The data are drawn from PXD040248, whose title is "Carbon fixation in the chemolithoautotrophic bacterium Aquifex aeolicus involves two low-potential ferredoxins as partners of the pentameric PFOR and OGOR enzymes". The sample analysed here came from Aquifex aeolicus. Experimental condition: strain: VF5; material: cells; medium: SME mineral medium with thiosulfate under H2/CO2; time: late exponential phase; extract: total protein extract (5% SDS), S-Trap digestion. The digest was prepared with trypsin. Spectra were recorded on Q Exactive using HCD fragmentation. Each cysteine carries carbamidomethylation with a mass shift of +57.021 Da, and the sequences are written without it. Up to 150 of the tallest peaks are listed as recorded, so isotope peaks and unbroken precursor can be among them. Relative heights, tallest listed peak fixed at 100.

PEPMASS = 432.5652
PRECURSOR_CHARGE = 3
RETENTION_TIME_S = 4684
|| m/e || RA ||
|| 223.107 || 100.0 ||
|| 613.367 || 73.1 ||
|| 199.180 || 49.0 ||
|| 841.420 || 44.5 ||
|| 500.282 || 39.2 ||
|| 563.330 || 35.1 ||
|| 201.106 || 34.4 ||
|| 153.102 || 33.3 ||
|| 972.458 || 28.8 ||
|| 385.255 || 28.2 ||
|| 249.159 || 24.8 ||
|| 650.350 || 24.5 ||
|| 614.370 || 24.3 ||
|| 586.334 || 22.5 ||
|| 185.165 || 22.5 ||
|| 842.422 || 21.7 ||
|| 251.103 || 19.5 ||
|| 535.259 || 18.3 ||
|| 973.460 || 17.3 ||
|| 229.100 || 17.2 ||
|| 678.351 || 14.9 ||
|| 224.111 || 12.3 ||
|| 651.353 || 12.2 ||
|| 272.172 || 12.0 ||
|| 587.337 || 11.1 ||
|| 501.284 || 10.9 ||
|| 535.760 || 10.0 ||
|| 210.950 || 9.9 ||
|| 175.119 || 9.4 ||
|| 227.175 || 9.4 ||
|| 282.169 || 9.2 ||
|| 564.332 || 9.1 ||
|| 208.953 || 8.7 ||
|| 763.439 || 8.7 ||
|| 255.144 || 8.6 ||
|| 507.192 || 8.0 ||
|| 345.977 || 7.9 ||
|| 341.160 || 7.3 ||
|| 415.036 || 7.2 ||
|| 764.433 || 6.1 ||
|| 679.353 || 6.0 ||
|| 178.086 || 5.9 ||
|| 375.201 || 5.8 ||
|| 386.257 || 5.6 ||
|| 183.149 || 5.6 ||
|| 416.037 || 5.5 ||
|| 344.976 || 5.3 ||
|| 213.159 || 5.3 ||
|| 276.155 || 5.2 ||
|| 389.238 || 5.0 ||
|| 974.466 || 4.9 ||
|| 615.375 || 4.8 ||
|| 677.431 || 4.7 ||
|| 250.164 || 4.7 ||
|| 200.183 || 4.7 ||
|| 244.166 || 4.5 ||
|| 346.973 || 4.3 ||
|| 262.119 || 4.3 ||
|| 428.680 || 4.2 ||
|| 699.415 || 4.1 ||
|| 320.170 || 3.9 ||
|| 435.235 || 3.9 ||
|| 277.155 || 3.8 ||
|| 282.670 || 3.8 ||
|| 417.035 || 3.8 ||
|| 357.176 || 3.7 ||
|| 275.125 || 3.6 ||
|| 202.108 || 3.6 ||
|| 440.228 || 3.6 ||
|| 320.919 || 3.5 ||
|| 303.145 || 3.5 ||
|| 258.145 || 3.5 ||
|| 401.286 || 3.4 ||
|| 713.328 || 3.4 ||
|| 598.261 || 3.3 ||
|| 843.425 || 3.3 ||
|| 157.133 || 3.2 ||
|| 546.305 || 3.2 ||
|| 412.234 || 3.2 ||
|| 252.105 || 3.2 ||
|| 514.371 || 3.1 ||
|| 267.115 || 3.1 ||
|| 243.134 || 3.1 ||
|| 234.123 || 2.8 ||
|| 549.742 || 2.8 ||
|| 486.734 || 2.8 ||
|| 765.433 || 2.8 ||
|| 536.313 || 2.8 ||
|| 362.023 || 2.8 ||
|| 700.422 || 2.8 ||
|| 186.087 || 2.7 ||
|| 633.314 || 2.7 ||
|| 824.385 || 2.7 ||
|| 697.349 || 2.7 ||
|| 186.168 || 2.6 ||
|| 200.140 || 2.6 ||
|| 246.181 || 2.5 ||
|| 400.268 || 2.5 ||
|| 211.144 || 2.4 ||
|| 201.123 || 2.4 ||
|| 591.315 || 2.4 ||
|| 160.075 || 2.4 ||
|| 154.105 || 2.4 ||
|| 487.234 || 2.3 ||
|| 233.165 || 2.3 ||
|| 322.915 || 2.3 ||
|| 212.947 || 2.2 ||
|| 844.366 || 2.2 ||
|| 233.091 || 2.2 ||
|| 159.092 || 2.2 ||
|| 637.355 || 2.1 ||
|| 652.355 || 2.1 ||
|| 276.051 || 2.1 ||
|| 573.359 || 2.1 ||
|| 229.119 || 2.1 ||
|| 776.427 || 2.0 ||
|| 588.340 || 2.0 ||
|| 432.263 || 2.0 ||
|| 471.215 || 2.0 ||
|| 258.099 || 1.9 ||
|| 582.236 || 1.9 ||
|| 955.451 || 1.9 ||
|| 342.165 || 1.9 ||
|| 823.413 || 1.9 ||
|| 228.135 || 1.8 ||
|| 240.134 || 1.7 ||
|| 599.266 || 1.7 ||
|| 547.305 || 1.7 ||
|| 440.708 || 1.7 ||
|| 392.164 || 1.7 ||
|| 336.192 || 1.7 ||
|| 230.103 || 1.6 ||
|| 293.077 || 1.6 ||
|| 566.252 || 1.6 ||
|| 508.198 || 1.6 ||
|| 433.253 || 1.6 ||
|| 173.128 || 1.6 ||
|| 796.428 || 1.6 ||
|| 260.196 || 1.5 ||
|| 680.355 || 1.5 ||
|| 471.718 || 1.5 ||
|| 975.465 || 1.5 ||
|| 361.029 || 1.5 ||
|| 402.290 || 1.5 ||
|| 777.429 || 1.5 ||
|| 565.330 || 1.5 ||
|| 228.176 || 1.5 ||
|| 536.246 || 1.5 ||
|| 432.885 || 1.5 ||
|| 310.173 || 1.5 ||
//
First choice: IIPMYDYRPK
Match confidence: high
Modified residues: none; Elemental formula: C61H94N14O15S; Precursor mass error: -0.5 ppm; Explained intensity: 28%; Protein: Carbon monoxide dehydrogenase (aq_1192, O67252); Location: 88-97; Organism: Aquifex aeolicus; Neutral mass: 1294.674 Da; Residues whose order the peaks leave open: P9-K10
Peak annotations: a2 (199.180) | a2 M+1 (200.183) | b2 (227.175) | b2 M+1 (228.176) | y2 (244.166) | y4 2+ (282.169) | y4 2+ M+1 (282.670) | y8 3+ (357.176) | int(PMY) (392.164) | y3 (400.268) | y7 2+ (486.734) | y7 2+ M+1 (487.234) | int(PMYD) (507.192) | int(PMYD) M+1 (508.198) | y8 2+ (535.259) | y8 2+ M+1 (535.760) | y4-NH3 (546.305) | y4-NH3 M+1 (547.305) | y4 (563.330) | y4 M+1 (564.332) | y4 M+2 (565.330) | int(YDYR) (598.261) | int(YDYR) M+1 (599.266) | y5 (678.351) | y5 M+1 (679.353) | y5 M+2 (680.355) | y6-H2O (823.413) | y6 (841.420) | y6 M+1 (842.422) | y6 M+2 (843.425) | y7 (972.458) | y7 M+1 (973.460) | y7 M+2 (974.466) | y7 M+3 (975.465)
Likely co-fragmented peptide: SYLDIPR/2 at m/z 432.23, with y1 (175.119) | b2 (251.103) | y2 (272.172) | y3 (385.255) | y4 (500.282) | y5 (613.367) | y6 (776.427)